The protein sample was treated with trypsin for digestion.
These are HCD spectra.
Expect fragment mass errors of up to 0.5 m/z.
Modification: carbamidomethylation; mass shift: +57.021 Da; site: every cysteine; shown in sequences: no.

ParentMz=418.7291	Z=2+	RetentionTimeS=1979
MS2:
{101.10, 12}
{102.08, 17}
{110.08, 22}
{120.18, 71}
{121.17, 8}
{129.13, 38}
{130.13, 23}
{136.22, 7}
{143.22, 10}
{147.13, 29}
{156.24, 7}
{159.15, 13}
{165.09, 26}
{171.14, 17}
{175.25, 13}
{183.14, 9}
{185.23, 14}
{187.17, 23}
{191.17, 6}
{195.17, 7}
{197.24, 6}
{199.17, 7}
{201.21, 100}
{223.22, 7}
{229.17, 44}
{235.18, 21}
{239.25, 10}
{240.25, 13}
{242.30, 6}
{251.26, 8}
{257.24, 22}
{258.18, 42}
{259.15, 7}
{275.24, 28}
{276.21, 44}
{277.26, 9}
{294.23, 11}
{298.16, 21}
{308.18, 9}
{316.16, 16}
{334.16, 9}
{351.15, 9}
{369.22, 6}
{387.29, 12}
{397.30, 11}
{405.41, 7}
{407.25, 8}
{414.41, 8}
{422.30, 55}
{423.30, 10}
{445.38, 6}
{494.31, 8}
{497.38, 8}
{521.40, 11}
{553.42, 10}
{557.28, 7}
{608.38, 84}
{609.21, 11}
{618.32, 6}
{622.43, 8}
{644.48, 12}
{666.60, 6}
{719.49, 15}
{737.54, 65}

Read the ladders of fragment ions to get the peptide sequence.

The uncharged mass of the precursor at m/z 418.7291 (2+) is 835.444 Da.

Here is the y series, read from the C-terminus and starting from water plus a proton (19.018):
y1 147.13: +128.11 = K/Q
y2 275.24: +128.11 = K/Q
y3 422.30: +147.06 = F
y4 521.40: +99.10 = V
y5 608.38: +86.98 = S
y6 737.54: +129.16 = E
Step from the final y ion to the whole peptide (MH+): 98.91 = V

We read the b series from the N-terminus, starting from a proton (1.007):
b2 229.17: +228.16 = a mass that would fit D + L/I, or E + V, or M + P, or N + N
b3 316.16: +86.99 = S

The peptide comes out as VESVFQK, calculated mass 835.444 Da. The masses do not tell K from Q, so that choice is not read from the ladders.

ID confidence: 99%
Labelled peaks: 120.18 F immonium; 129.13 y1-H2O; 147.13 y1; 201.21 a2; 229.17 b2; 257.24 y2-H2O; 258.18 y2-NH3; 275.24 y2; 298.16 b3-H2O; 316.16 b3; 369.22 y6(2+); 387.29 a4; 397.30 b4-H2O; 422.30 y3; 423.30 y3+i; 521.40 y4; 608.38 y5; 609.21 y5+i; 737.54 y6